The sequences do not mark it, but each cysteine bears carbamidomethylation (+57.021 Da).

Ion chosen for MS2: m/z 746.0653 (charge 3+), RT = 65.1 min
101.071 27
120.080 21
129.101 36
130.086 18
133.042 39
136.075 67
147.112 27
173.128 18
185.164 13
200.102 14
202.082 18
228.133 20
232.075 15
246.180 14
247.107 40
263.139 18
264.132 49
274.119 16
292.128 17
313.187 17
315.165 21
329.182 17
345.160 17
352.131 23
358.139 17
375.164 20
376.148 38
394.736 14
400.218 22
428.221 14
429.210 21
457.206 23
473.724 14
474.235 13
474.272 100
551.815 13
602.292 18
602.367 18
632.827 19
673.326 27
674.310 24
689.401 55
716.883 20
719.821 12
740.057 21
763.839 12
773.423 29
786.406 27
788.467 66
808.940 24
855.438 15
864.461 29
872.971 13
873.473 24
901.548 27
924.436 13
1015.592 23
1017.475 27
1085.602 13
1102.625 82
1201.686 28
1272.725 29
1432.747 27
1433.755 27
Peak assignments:
147.112  y1 +K
246.180  y2 +V
474.272  y4 +PM
602.367  y5 +K
689.401  y6 +S
788.467  y7 +V
394.736  y7++
901.548  y8 +I
1015.592  y9 +N
1102.625  y10 +S
551.815  y10++
1201.686  y11 +V
1272.725  y12 +A
1432.747  y13 +C
716.883  y13++
773.423  y14++ +I
808.940  y15++ +A
872.971  y16++ +Q
292.128  b2 +QY
129.101  y1-H2O
130.086  y1-NH3
1085.602  y10-NH3
864.461  y16-NH3++
274.119  b2-H2O
375.164  b3-H2O
376.148  b3-NH3
474.235  b4-H2O
602.292  b5-H2O
673.326  b6-H2O
674.310  b6-NH3
786.406  b7-H2O
1017.475  b9-H2O
101.071  a1
264.132  a2
740.057  prec-H2O+++
200.102  int QA
202.082  int SN
228.133  int VQ
232.075  int CA
313.187  int QAI
315.165  int SNI
329.182  int TVQ
345.160  int AIC
400.218  int TVQA
133.042  Imm-C(cam)
136.075  Imm-Y
873.473  y16++ 13C
1433.755  y13 13C
Peptide candidates:
1. QYTVQAICAVSNIVSKPMVK (0.99)
Chemical formula: C98H166N26O29S2
Share of listed intensity explained: 82%
Bond coverage: 16 of 19
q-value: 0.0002
Observed mass: 2235.174 Da
Stretches of unproven order: Q1-Y2, T3-V4, P17-M18

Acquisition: Sample source (organism): Actinia fragacea. Conditions of this sample: material: nematocysts; extract: SDT buffer protein extract, trypsin digest. Proteins were proteolysed with trypsin. Acquisition instrument: Q Exactive HF.